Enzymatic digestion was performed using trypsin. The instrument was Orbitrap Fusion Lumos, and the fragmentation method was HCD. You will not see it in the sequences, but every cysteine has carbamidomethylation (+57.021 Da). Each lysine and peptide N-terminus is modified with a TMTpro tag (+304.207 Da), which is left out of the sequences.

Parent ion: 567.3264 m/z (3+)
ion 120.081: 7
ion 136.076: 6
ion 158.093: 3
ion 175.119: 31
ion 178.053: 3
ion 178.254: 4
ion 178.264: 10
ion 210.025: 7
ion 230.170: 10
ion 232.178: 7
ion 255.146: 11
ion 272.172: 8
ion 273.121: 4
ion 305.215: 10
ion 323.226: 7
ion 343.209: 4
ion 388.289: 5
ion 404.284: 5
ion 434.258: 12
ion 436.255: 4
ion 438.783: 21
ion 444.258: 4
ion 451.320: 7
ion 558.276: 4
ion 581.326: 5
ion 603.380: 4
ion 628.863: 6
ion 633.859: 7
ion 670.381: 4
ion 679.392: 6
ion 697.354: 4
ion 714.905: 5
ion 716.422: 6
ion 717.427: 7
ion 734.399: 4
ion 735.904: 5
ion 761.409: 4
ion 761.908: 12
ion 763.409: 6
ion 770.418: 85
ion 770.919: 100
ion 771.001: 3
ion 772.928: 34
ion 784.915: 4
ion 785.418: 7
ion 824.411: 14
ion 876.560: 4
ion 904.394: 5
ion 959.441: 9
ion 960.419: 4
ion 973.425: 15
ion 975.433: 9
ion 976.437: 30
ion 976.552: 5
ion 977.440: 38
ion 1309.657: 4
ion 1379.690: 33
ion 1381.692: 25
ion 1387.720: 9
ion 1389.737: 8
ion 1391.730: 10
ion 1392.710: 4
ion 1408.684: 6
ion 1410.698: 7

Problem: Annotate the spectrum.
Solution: 120.081 is imm. F, 158.093 is y1-NH3, 175.119 is y1, 255.146 is y2-NH3, 272.172 is y2, 305.215 is cleaved tag, 343.209 is y3, 434.258 is b1, 438.783 is y5 2+, 444.258 is y4, 581.326 is b2, 628.863 is b5 2+, 633.859 is y8 2+, 670.381 is b6-H2O 2+, 679.392 is b6 2+, 714.905 is b7 2+, 824.411 is b4, 876.560 is y5

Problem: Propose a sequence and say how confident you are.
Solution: EFQDKTAPR, confident, 99%

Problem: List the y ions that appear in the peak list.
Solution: y1, y2, y3, y4, y5 and y8.

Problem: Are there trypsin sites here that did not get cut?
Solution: The count is 1, after K5.

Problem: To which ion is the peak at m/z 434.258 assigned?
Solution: The ion b1 gives the peak at m/z 434.258; it corresponds to the first residue (E), charge 1+.

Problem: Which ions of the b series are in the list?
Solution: b1, b2, b4, b5, b6 and b7.